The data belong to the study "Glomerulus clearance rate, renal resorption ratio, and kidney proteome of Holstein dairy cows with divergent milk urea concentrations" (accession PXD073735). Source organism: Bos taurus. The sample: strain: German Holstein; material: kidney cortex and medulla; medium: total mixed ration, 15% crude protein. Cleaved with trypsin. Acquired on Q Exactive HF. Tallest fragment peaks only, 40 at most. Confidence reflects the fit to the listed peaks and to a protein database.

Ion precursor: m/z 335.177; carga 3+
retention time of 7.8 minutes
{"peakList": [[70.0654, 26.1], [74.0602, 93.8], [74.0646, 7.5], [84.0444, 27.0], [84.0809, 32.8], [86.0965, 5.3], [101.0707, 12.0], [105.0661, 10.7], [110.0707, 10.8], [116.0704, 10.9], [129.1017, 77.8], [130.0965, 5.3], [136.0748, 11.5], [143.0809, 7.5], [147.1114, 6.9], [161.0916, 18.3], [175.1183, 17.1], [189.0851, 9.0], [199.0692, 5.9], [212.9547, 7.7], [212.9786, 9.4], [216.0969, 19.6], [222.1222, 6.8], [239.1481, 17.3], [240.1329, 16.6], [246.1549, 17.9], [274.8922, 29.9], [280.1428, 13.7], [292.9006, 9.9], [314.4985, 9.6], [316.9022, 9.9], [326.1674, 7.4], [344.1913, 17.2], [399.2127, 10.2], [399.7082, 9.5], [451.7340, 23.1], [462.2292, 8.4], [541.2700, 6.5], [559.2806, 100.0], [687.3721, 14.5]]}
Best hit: TSQKPSEAR
Match confidence: 0.99
Other contenders: none
Theoretical neutral mass: 1002.5094 Da
Explained intensity: 63%
Bond coverage: 7 of 8
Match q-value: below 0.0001
Precursor neutral mass: 1002.509 Da
Annotation: 70.07 imm P, 74.06 a1, 84.04 imm E-H2O, 84.08 imm K-NH3, 101.07 imm Q, 161.09 a2, 175.12 y1, 189.09 b2, 216.10 internal-SQ, 246.15 y2, 280.14 y5++, 344.19 y6++, 399.21 y7-H2O++, 399.71 y7-NH3++, 451.73 y8++, 462.23 y4, 541.27 y5-H2O, 559.28 y5, 687.37 y6